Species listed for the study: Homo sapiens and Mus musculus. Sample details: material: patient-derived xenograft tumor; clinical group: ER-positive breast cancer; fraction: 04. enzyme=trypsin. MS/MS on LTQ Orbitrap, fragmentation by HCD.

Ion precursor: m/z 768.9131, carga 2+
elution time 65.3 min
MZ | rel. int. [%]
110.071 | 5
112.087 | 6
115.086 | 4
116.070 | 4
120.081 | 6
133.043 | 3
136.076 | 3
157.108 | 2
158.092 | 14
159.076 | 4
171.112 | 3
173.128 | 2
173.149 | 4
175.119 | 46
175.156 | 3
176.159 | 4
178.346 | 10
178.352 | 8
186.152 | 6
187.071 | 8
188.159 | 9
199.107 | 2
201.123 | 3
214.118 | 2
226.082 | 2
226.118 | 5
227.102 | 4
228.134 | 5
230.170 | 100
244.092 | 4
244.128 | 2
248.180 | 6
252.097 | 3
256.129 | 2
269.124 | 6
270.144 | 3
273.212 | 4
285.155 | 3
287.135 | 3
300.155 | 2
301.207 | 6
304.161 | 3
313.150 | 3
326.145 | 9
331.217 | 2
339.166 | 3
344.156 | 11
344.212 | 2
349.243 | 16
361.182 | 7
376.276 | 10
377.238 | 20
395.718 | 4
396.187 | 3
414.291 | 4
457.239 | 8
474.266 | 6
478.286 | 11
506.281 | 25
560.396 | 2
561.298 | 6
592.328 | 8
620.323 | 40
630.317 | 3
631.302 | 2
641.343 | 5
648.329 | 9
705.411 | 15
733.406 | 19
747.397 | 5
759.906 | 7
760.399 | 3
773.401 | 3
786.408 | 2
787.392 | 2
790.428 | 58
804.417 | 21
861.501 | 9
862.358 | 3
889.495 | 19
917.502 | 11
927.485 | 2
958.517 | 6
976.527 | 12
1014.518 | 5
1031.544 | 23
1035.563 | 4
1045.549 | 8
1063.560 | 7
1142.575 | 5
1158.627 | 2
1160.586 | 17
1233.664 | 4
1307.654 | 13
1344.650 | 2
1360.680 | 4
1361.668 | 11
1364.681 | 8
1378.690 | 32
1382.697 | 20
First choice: [TMT6plex]-FENLGVSSLGER
Est. probability: 99%
Calculated mass: 1535.8147 Da; Precursor error: -2.0 ppm; Backbone bonds with an ion: 11 of 11; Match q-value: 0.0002; Source protein: Deoxynucleoside triphosphate triphosphohydrolase SAMHD1 (SAMHD1, Q9Y3Z3); Position in protein: 86-97; Measured neutral mass: 1535.812 Da; Residues the ladder does not order: none
Annotated peaks: 175.119: y1; 304.161: y2; 361.182: y3; 474.266: y4; 561.298: y5; 648.329: y6; 747.397: y7; 804.417: y8; 917.502: y9; 1031.544: y10; 1160.586: y11; 377.238: b1; 506.281: b2; 620.323: b3; 733.406: b4; 790.428: b5; 889.495: b6; 976.527: b7; 1063.560: b8; 1233.664: b10; 157.108: y1-H2O; 158.092: y1-NH3; 287.135: y2-NH3; 344.156: y3-NH3; 457.239: y4-NH3; 630.317: y6-H2O; 631.302: y6-NH3; 786.408: y8-H2O; 787.392: y8-NH3; 1014.518: y10-NH3; 1142.575: y11-H2O; 773.401: b5-NH3; 958.517: b7-H2O; 1045.549: b8-H2O; 1158.627: b9-H2O; 349.243: a1; 478.286: a2; 592.328: a3; 705.411: a4; 861.501: a6; 1035.563: a8; 759.906: parent-H2O++; 760.399: parent-NH3++; 159.076: GE-CO internal; 171.112: LG internal; 173.128: SL-CO internal; 187.071: GE internal; 201.123: SL internal; 226.082: EN-H2O internal; 226.118: GVS-H2O internal; 228.134: NL internal; 244.092: EN internal; 244.128: GVS internal; 285.155: NLG internal; 300.155: LGE internal; 112.087: R-NH3 immonium; 120.081: F immonium; 230.170: whole tag